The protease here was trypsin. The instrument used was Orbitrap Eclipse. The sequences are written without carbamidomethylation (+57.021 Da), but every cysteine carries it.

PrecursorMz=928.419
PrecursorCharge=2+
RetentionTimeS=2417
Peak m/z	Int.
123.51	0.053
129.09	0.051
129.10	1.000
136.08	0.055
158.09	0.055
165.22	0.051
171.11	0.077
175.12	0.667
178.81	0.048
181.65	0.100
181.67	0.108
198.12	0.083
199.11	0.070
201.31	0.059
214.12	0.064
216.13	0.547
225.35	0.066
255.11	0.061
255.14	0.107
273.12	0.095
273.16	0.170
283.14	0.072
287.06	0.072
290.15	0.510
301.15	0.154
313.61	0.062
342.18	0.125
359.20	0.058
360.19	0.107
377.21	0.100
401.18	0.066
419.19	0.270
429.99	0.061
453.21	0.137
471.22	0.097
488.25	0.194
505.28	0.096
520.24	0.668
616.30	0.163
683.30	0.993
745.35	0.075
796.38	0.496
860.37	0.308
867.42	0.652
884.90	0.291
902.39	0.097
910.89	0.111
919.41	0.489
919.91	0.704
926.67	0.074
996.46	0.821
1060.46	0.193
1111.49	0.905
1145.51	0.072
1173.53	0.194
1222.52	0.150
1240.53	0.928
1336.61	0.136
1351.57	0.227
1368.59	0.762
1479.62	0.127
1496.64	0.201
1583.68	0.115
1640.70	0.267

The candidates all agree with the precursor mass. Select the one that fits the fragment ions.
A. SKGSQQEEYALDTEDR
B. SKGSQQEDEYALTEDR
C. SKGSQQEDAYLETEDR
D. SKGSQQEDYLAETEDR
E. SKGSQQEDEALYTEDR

E: SKGSQQEDEALYTEDR. Matched fragment ions of the b and y series: 18 for A, 21 for B, 20 for C, 20 for D and 25 for E.

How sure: 99%
Peak identities: 136.08: immonium Y, 158.09: y1-17, 175.12: y1, 198.12: b2-18, 199.11: b2-17, 216.13: b2, 255.14: b3-18, 273.12: y2-17, 273.16: b3, 290.15: y2, 342.18: b4-18, 360.19: b4, 401.18: y3-18, 419.19: y3, 471.22: b5-17, 488.25: b5, 520.24: y4, 616.30: b6, 683.30: y5, 745.35: b7, 796.38: y6, 860.37: b8, 867.42: y7, 884.90: y15^2+, 919.41: precursor-18^2+, 919.91: precursor-17^2+, 996.46: y8, 1060.46: b10, 1111.49: y9, 1173.53: b11, 1222.52: y10-18, 1240.53: y10, 1336.61: b12, 1351.57: y11-17, 1368.59: y11, 1479.62: y12-17, 1496.64: y12, 1583.68: y13, 1640.70: y14